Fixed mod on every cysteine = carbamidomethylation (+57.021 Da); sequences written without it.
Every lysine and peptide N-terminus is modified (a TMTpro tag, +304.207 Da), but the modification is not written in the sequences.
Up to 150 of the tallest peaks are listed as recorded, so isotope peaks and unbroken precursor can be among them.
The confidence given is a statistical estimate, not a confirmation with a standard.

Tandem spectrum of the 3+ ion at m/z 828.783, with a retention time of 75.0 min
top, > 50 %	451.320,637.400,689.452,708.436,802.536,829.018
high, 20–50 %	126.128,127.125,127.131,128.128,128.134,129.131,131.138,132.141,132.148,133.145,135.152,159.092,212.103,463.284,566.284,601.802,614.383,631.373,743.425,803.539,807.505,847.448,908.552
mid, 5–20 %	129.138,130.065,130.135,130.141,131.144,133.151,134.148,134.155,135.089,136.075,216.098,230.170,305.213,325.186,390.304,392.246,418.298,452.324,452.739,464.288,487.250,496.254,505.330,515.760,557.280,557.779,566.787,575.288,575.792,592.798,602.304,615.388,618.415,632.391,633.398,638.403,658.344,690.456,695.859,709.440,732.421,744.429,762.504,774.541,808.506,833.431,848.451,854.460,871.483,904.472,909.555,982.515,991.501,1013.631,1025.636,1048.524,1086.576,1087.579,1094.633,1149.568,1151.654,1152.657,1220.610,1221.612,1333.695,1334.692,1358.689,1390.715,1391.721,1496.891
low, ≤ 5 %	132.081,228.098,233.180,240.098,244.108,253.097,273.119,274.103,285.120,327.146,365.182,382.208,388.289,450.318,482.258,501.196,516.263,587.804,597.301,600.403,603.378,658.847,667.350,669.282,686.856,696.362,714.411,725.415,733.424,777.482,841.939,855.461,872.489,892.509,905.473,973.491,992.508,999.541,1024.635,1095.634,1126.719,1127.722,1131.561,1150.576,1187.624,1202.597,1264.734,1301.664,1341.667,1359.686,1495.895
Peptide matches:
- SAPATDGSGTALGWTVAWK - confident
Modified residues: only the fixed ones | Calculated monoisotopic mass: 2483.3306 Da | Matched intensity: 54% | Bond coverage: 17 of 18 | Taxon: Streptomyces avidinii | Residues the ladder does not order: P3-A4
Fragment annotation:
| m/z | ion |
|---|---|
| 451.320 | y1 |
| 637.400 | y2 |
| 708.436 | y3 |
| 807.505 | y4 |
| 908.552 | y5 |
| 1094.633 | y6 |
| 1151.654 | y7 |
| 1264.734 | y8 |
| 392.246 | b1 |
| 463.284 | b2 |
| 631.373 | b4 |
| 732.421 | b5 |
| 847.448 | b6 |
| 904.472 | b7 |
| 991.501 | b8 |
| 1048.524 | b9 |
| 1149.568 | b10 |
| 1220.610 | b11 |
| 1333.695 | b12 |
| 1390.715 | b13 |
| 714.411 | b5-H2O |
| 973.491 | b8-H2O |
| 1131.561 | b10-H2O |
| 1202.597 | b11-H2O |
| 603.378 | a4 |
| 244.108 | int(GW) |
| 274.103 | int(TDG) |
| 159.092 | Imm-W |
| 305.213 | cleaved tag |
| 126.128 | reporter ion |
| 127.125 | reporter ion |
| 127.131 | reporter ion |
| 128.128 | reporter ion |
| 128.134 | reporter ion |
| 129.131 | reporter ion |
| 129.138 | reporter ion |
| 130.135 | reporter ion |
| 130.141 | reporter ion |
| 131.138 | reporter ion |
| 131.144 | reporter ion |
| 132.141 | reporter ion |
| 132.148 | reporter ion |
| 133.145 | reporter ion |
| 133.151 | reporter ion |
| 134.148 | reporter ion |
| 134.155 | reporter ion |
| 135.152 | reporter ion |
| 452.324 | y1 13C |
| 464.288 | b2 13C |
| 638.403 | y2 13C |
| 709.440 | y3 13C |
| 733.424 | b5 13C |
| 808.506 | y4 13C |
| 848.451 | b6 13C |
| 905.473 | b7 13C |
| 909.555 | y5 13C |
| 992.508 | b8 13C |
| 1095.634 | y6 13C |
| 1150.576 | b10 13C |
| 1152.657 | y7 13C |
| 1221.612 | b11 13C |
| 1334.692 | b12 13C |
| 1391.721 | b13 13C |

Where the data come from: Source organism: Mus musculus. The digesting enzyme was trypsin. MS2 fragmentation method: HCD.